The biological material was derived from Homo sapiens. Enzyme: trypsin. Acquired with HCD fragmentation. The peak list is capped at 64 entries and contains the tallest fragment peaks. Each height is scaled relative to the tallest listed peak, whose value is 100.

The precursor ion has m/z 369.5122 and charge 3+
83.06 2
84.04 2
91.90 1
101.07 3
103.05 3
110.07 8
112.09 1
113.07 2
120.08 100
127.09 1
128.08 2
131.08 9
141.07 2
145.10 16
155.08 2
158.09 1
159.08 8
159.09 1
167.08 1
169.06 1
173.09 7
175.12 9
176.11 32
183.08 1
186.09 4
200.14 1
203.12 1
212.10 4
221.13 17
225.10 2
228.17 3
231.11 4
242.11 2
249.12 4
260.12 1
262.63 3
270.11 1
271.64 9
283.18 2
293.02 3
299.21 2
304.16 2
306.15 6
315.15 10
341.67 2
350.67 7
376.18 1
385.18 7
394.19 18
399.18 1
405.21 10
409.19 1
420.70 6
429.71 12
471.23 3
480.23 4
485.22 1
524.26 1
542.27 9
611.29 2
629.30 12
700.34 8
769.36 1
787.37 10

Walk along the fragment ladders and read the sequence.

Precursor m/z 369.5122 at 3+ works out to 1105.515 Da neutral mass.

y ladder from the C-terminus, baseline water + proton = 19.018:
y1 175.12: +156.10 = R
y2 304.16: +129.04 = E
y3 405.21: +101.05 = T
y4 542.27: +137.06 = H
y5 629.30: +87.03 = S
y6 700.34: +71.04 = A
y7 787.37: +87.03 = S
Remaining mass between the last y ion and MH+: 319.15 = a mass that would fit R + Y

Reading, N- to C-terminus: (319.15 Da)SASHTER (unresolved stretches are given as masses).

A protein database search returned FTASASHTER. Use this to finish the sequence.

FTA weighs 319.153, for the gap of 319.15.
The whole peptide comes to 1105.515 Da, against 1105.515 measured.

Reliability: 99%
Fragment matches:
  120.08 imm. F
  394.19 y_7(2+)
  221.13 a_2
  145.10 internal TA-CO
  429.71 y_8(2+)
  629.30 y_5
  315.15 y_5(2+)
  787.37 y_7
  405.21 y_3
  175.12 y_1
  131.08 internal AS-CO
  542.27 y_4
  271.64 y_4(2+)
  159.08 internal AS
  110.07 imm. H
  700.34 y_6
  173.09 internal TA
  350.67 y_6(2+)
  385.18 y_7-H2O(2+)
  420.70 y_8-H2O(2+)
  306.15 y_5-H2O(2+)
  231.11 b_2-H2O
  480.23 y_9(2+)
  249.12 b_2
  262.63 y_4-H2O(2+)
  471.23 y_9-H2O(2+)
  225.10 internal SH
  304.16 y_2
  155.08 internal TA-H2O
  611.29 y_5-H2O
  141.07 internal AS-H2O
  84.04 imm. E-H2O
  242.11 internal TAS-H2O
  341.67 y_6-H2O(2+)
  769.36 y_7-H2O
  260.12 internal TAS
  158.09 y_1-NH3
  112.09 imm. R-NH3
  524.26 y_4-H2O